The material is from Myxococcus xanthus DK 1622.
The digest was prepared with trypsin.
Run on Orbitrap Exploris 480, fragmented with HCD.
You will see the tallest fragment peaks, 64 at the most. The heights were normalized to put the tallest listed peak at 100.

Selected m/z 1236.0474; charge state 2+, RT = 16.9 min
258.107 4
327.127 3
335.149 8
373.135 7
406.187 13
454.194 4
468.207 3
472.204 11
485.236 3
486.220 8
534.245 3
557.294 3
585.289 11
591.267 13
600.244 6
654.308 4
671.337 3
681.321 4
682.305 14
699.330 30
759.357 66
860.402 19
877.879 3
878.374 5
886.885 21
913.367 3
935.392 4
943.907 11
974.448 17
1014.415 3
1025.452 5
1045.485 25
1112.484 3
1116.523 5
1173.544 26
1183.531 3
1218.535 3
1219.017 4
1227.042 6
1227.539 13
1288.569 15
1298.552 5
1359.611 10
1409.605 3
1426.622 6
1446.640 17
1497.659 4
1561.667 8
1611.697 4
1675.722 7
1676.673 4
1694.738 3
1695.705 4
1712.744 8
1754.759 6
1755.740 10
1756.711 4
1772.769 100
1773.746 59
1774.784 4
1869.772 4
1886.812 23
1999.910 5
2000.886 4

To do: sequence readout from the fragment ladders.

The neutral mass calculated from the precursor m/z 1236.0474 and charge 2+ is 2470.080 Da.

y series, read from the C-terminus, starting from water plus a proton (19.018):
y2 335.149: +316.131 = a gap (could be C(+57.02) + R, in either order)
y3 406.187: +71.038 = A
y4 534.245: +128.058 = Q
y5 591.267: +57.022 = G
y7 759.357: +168.090 = a gap (could be A + P, in either order)
y8 860.402: +101.045 = T
y9 974.448: +114.046 = N
y10 1045.485: +71.037 = A
y11 1116.523: +71.038 = A
y12 1173.544: +57.021 = G
y13 1288.569: +115.025 = D
y14 1359.611: +71.042 = A
y15 1446.640: +87.029 = S
y16 1561.667: +115.027 = D
y17 1675.722: +114.055 = N
y18 1772.769: +97.047 = P
y19 1886.812: +114.043 = N
From the last y ion to the whole peptide (MH+): 584.28 = residues not identified by this step

The b series goes from the N-terminus, and its starting value is a proton (1.007):
b 472.204: +471.197 = residues not identified by this step
b 585.289: +113.085 = L/I
b 699.330: +114.041 = N
b 1025.452: +326.122 = a mass that would fit Y + Y
b 1112.484: +87.032 = S
b 1183.531: +71.047 = A
b 1298.552: +115.021 = D
b 1426.622: +128.070 = a gap (could be Q, or A + G, in either order)
b 1497.659: +71.037 = A
b 1611.697: +114.038 = N
b 1712.744: +101.047 = T

Together the steps give {471.197}LNPNDSADGAANT{168.090}GQA{316.131}, with each open stretch written as its mass. Each L may be isoleucine.

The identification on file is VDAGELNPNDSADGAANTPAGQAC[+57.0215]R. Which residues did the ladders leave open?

471.197 = VDAGE (calculated 471.197)
168.090 = PA (calculated 168.090)
316.131 = C[+57.0215]R (calculated 316.132)
Calculated mass 2470.078 Da; observed 2470.080 Da.

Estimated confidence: secure
Annotation:
int AGE 258.107
int PND 327.127
y2 335.149
int DAGE 373.135
y3 406.187
b5-H2O 454.194
b5 472.204
y4 534.245
a6 557.294
b6 585.289
y5 591.267
a7 671.337
b7-H2O 681.321
b7-NH3 682.305
b7 699.330
y7 759.357
y8 860.402
y18-H2O++ 877.879
y18-NH3++ 878.374
y18++ 886.885
y19-NH3++ 935.392
y19++ 943.907
y9 974.448
b10 1025.452
y10 1045.485
b11 1112.484
y11 1116.523
y12 1173.544
b12 1183.531
precursor-H2O++ 1227.042
precursor-NH3++ 1227.539
y13 1288.569
b13 1298.552
y14 1359.611
b15 1426.622
y15 1446.640
b16 1497.659
y16 1561.667
b17 1611.697
y17 1675.722
b18-H2O 1694.738
b18-NH3 1695.705
b18 1712.744
y18-H2O 1754.759
y18-NH3 1755.740
y18 1772.769
y19-NH3 1869.772
y19 1886.812